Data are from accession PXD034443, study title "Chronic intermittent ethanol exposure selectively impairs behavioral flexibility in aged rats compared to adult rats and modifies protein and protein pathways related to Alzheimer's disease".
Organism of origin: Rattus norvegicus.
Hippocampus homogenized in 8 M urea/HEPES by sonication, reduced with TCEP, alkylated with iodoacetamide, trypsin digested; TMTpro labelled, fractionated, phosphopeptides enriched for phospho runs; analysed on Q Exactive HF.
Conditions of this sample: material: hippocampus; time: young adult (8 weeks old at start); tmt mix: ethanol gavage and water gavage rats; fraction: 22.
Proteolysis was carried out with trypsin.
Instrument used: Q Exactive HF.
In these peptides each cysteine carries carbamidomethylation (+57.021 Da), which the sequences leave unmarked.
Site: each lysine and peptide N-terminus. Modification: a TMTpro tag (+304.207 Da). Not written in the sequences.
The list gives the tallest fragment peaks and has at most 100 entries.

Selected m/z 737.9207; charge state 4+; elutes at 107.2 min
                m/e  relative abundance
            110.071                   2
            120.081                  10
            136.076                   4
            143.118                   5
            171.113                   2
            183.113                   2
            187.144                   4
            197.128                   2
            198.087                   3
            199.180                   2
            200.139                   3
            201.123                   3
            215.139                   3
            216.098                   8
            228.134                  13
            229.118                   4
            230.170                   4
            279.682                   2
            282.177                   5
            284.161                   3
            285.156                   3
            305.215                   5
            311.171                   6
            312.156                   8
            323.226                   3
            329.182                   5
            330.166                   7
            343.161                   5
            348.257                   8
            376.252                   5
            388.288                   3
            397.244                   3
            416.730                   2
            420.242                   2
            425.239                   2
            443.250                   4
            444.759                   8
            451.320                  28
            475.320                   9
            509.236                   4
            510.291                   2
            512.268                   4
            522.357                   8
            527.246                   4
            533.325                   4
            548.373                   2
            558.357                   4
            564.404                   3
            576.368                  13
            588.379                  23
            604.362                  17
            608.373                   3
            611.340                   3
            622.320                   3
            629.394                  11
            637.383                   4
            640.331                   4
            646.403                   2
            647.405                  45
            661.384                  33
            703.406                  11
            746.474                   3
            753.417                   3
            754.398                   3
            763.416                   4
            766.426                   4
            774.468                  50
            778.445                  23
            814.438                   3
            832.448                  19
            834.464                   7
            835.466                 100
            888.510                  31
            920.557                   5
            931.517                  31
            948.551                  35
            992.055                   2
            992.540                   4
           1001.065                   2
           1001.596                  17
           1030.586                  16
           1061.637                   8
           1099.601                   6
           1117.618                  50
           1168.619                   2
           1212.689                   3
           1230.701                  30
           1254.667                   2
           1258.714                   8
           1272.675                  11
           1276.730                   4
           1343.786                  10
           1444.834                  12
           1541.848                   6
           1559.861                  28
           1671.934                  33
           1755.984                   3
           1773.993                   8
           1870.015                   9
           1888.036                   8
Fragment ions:
m/z 451.320: y1 +K
m/z 588.379: y2 +H
m/z 703.406: y3 +D
m/z 832.448: y4 +E
m/z 416.730: y4^2
m/z 931.517: y5 +V
m/z 1030.586: y6 +V
m/z 1117.618: y7 +S
m/z 1230.701: y8 +L
m/z 1343.786: y9 +L
m/z 1444.834: y10 +T
m/z 1559.861: y11 +D
m/z 1773.993: y13 +TI
m/z 1888.036: y14 +N
m/z 1001.065: y15^2 +L
m/z 376.252: b1 +A
m/z 475.320: b2 +V
m/z 576.368: b3 +T
m/z 647.405: b4 +A
m/z 778.445: b5 +M
m/z 835.466: b6 +G
m/z 948.551: b7 +I
m/z 1061.637: b8 +L
m/z 1276.730: b10 +NT
m/z 814.438: y4-H2O
m/z 1099.601: y7-H2O
m/z 1212.689: y8-H2O
m/z 1541.848: y11-H2O
m/z 1755.984: y13-H2O
m/z 1870.015: y14-H2O
m/z 992.055: y15-H2O^2
m/z 558.357: b3-H2O
m/z 629.394: b4-H2O
m/z 1258.714: b10-H2O
m/z 348.257: a1
m/z 548.373: a3
m/z 920.557: a7
m/z 143.118: int GI-CO
m/z 171.113: int GI
m/z 183.113: int VT-H2O
m/z 187.144: int TI-CO
m/z 197.128: int TI-H2O
m/z 198.087: int NT-H2O
m/z 200.139: int LN-CO
m/z 201.123: int VT
m/z 215.139: int TI
m/z 216.098: int NT
m/z 228.134: int LN
m/z 229.118: int ID
m/z 311.171: int LNT-H2O
m/z 312.156: int TID-H2O
m/z 329.182: int LNT
m/z 330.166: int TID
m/z 443.250: int IDTL
m/z 110.071: imm H
m/z 305.215: tag ion
Top candidate: AVTAMGILNTIDTLLSVVEDHK
How sure: very strong, 99%
Next best: none
Error: -0.4 ppm; Cleavages seen: 21 of 21; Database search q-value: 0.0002; Order taken from the database: none